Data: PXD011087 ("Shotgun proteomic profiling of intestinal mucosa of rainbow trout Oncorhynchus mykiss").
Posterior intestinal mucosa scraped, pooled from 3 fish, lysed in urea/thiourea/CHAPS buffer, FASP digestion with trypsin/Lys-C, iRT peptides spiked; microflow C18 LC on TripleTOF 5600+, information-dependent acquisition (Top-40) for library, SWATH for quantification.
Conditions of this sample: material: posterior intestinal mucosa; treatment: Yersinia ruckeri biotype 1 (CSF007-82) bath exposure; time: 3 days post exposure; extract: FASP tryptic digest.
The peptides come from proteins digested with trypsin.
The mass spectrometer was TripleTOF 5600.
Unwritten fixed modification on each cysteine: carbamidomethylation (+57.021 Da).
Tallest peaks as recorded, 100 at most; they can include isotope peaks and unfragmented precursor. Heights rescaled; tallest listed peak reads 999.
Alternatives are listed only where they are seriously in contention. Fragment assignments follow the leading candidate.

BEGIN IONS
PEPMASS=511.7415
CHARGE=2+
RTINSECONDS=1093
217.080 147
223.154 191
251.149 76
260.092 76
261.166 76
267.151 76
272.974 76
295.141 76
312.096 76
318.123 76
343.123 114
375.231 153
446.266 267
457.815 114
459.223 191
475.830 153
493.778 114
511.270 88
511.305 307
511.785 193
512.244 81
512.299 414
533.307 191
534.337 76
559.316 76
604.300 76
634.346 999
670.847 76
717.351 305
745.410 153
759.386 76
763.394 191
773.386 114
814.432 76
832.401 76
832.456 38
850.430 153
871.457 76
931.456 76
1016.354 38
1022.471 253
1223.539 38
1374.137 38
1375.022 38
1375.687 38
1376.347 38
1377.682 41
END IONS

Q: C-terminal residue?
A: R (arginine).

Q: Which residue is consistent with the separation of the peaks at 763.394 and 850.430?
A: Observed 87.036, residue mass 87.032, matched to serine (S).

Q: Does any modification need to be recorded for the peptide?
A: No reportable modification.

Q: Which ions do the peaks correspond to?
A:
217.080  int(SE)
260.092  b3
267.151  y5²⁺
375.231  y3
446.266  y4
533.307  y5
634.346  y6
763.394  y7
832.401  y8-H2O
850.430  y8
1022.471  parent

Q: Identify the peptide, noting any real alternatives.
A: GDSETSASLR - secure, 99%

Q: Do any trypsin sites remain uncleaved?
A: None present.

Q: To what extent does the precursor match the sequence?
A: Calculated m/z: 511.7411; error: +0.8 ppm.

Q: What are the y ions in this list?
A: y3, y4, y5, y6, y7 and y8.

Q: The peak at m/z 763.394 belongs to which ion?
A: The ion observed at m/z 763.394 is y7. It represents the last 7 residues (ETSASLR), charge 1+.